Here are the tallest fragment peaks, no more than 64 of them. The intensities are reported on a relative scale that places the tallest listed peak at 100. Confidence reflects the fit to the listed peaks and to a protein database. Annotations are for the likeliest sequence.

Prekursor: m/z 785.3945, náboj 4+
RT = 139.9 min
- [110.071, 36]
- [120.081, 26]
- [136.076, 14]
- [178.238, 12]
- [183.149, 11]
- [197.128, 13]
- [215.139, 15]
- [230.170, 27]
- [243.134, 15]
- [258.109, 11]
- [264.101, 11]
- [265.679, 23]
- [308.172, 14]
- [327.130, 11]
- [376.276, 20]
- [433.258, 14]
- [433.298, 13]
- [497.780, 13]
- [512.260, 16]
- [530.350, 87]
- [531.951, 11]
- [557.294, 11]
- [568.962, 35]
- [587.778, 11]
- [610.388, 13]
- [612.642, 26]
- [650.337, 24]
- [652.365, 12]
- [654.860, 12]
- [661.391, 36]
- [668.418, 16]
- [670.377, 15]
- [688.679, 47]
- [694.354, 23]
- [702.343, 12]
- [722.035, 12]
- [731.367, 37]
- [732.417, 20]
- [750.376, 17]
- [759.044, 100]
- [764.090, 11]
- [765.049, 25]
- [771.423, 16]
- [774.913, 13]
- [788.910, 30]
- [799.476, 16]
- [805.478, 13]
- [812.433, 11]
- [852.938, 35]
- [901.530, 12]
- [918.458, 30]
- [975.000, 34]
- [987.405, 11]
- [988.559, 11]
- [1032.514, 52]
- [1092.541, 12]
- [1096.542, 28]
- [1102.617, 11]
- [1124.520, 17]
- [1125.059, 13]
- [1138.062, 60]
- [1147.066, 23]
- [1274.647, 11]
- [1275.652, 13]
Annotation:
- y2, 264.10
- b3, 308.17
- b6²⁺, 433.26
- b7²⁺, 497.78
- b10²⁺, 654.86
- b12²⁺, 788.91
- b13²⁺, 852.94
- b13³⁺, 568.96
- b14²⁺, 918.46
- b14³⁺, 612.64
- b15²⁺, 975.00
- b15³⁺, 650.34
- b16²⁺, 1032.51
- b16³⁺, 688.68
- b17²⁺, 1096.54
- b17³⁺, 731.37
- b18²⁺, 1147.07
- b18³⁺, 765.05
- b18-H2O²⁺, 1138.06
- internal TL-H2O, 197.13
- internal TL, 215.14
- internal LE, 243.13
- Imm-H, 110.07
- tag ion, 230.17
Sequences that fit:
- VAHAK[TMT6plex]EENLSMHQMLDQTLLELNNM - 0.99
Modifications: a TMT 6/10/11-plex tag on K5 | Molecular formula: C130[13C]4H221N36[15N]O43S3 | Mass error: -0.7 ppm | Matched intensity: 47% | Cleavages seen: 12 of 24 | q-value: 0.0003 | Protein: Tropomyosin 1 (TPM1, A0ABI7YX75) | Protein positions: 302-326 | Species: Felis catus

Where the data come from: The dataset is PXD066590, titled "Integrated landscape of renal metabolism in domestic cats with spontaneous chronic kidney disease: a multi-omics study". Species: Felis catus. Sample conditions: material: kidney medulla. For digestion, trypsin was used. Which instrument? Orbitrap Fusion Lumos.